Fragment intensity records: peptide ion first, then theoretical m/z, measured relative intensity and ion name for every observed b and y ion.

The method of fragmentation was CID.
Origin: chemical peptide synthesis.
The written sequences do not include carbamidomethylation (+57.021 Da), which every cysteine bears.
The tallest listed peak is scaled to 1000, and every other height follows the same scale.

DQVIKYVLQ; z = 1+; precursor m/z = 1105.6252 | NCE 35
343.161(100) <b3>
456.245(160) <b4>
584.340(50) <b5>
650.387(100) <y5>
747.404(400) <b6>
763.471(60) <y6>
846.472(800) <b7>
862.540(40) <y7>
959.556(1000) <b8>
990.598(160) <y8>

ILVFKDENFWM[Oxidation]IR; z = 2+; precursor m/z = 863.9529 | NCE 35
288.203(53) <y2>
326.244(158) <b3>
435.238(132) <y3>
473.312(79) <b4>
601.407(53) <b5>
621.318(290) <y4>
627.800(237) <y9^2>
701.335(763) <y10^2>
716.434(184) <b6>
720.355(53) <b11^2>
750.869(737) <y11^2>
768.386(263) <y5>
776.897(53) <b12^2>
807.411(184) <y12^2>
845.477(184) <b7>
882.429(237) <y6>
959.520(79) <b8>
1011.472(342) <y7>
1106.588(105) <b9>
1126.499(1000) <y8>
1254.594(342) <y9>
1292.667(79) <b10>
1401.662(211) <y10>
1439.703(53) <b11>
1500.730(53) <y11>
1552.787(79) <b12>

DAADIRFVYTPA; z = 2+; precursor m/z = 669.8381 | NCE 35
187.071(10) <b2>
258.108(10) <b3>
288.155(170) <y3>
373.135(40) <b4>
451.219(110) <y4>
486.219(70) <b5>
526.264(20) <b9^2>
541.287(30) <y9^2>
550.287(30) <y5>
576.806(210) <y10^2>
612.325(30) <y11^2>
625.314(80) <b11^2>
642.321(210) <b6>
697.356(40) <y6>
789.389(30) <b7>
853.457(70) <y7>
888.457(370) <b8>
966.541(30) <y8>
1051.521(420) <b9>
1081.568(20) <y9>
1152.605(1000) <y10>

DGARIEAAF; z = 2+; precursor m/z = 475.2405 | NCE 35
166.086(420) <y1>
237.123(130) <y2>
244.093(10) <b3>
308.160(70) <y3>
357.182(50) <b7^2>
389.216(10) <y7^2>
392.701(410) <b8^2>
400.194(30) <b4>
417.727(20) <y8^2>
437.203(40) <y4>
513.278(40) <b5>
550.287(30) <y5>
642.321(170) <b6>
706.388(30) <y6>
713.358(240) <b7>
784.395(1000) <b8>

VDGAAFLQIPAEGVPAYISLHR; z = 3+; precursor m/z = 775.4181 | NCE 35
272.124(10) <b3>
343.161(10) <b4>
414.198(30) <b5>
478.769(130) <y8^2>
512.294(50) <y4>
528.303(10) <y9^2>
556.814(10) <y10^2>
561.267(90) <b6>
621.336(10) <y11^2>
625.378(40) <y5>
656.854(20) <y12^2>
674.351(130) <b7>
705.380(730) <y13^2>
761.922(520) <y14^2>
788.441(40) <y6>
802.409(80) <b8>
825.952(470) <y15^2>
859.478(20) <y7>
882.494(690) <y16^2>
915.493(180) <b9>
956.531(1000) <y8>
991.547(290) <y18^2>
1027.065(10) <y19^2>
1055.600(70) <y9>
1112.621(40) <y10>
1269.647(60) <b13>
1368.716(60) <b14>
1409.754(40) <y13>

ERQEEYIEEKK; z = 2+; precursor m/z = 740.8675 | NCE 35
275.208(167) <y2>
286.151(48) <b2>
404.250(119) <y3>
533.293(119) <y4>
543.252(119) <b4>
646.377(71) <y5>
667.815(214) <b10^2>
672.295(238) <b5>
676.346(810) <y10^2>
809.440(167) <y6>
835.358(190) <b6>
938.483(95) <y7>
948.442(524) <b7>
1077.485(738) <b8>
1195.584(71) <y9>
1206.527(1000) <b9>
1334.622(381) <b10>

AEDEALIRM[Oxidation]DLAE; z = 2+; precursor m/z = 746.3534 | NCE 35
219.098(40) <y2>
316.114(60) <b3>
332.182(30) <y3>
375.676(30) <y6^2>
445.157(50) <b4>
447.209(30) <y4>
488.760(20) <y8^2>
516.194(80) <b5>
523.253(20) <b9^2>
524.279(20) <y9^2>
580.766(260) <b10^2>
594.244(100) <y5>
629.278(170) <b6>
637.308(610) <b11^2>
646.314(190) <y11^2>
672.827(1000) <b12^2>
710.835(100) <y12^2>
863.429(200) <y7>
898.463(120) <b8>
976.513(130) <y8>
1045.498(50) <b9>
1047.550(70) <y9>
1160.525(90) <b10>
1176.593(20) <y10>
1273.609(330) <b11>
1291.620(20) <y11>
1344.646(40) <b12>

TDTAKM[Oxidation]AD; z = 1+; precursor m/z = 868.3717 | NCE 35
318.130(60) <b3>
352.117(20) <y3>
389.167(130) <b4>
480.212(290) <y4>
517.262(280) <b5>
551.249(70) <y5>
652.297(930) <y6>
664.297(900) <b6>
735.334(1000) <b7>

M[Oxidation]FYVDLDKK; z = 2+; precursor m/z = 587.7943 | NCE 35
275.208(456) <y2>
295.111(279) <b2>
359.211(29) <y6^2>
390.235(103) <y3>
440.742(147) <y7^2>
458.174(735) <b3>
503.319(397) <y4>
514.277(74) <y8^2>
514.742(132) <b8^2>
557.243(485) <b4>
618.346(397) <y5>
672.270(265) <b5>
717.414(721) <y6>
785.354(147) <b6>
880.477(1000) <y7>
900.381(529) <b7>
1027.546(88) <y8>
1028.476(132) <b8>